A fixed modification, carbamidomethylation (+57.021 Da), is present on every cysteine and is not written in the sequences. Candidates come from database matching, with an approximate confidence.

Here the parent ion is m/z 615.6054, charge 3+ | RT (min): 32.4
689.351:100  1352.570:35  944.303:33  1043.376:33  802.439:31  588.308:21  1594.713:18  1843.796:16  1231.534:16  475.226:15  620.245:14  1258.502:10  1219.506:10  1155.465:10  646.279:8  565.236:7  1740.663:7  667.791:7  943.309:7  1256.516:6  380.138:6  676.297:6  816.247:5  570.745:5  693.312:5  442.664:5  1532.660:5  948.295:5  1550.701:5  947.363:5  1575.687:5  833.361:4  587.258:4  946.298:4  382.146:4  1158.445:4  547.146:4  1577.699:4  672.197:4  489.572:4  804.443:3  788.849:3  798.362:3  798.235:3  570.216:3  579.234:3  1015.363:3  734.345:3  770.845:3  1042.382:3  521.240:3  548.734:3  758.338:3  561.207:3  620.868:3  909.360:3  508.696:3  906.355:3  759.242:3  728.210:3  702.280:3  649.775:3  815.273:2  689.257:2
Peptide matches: {"GNGHGQTDEM[+15.9949]IKEQER": 0.45, "GNGH[+15.9949]GQTDEMIKEQER": 0.15, "anything else": 0.40}
Positional isomers that this scan does not fully resolve.
Neutral mass: 1843.794 Da
Matched peaks for the first candidate: b11-NH3(2+) = 570.216 | y5 = 689.351 | y6 = 802.439 | b10 = 1043.376

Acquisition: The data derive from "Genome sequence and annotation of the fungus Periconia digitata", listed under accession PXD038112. Taxonomy: Periconia digitata. Cleaved with trypsin. Source instrument: timsTOF Pro.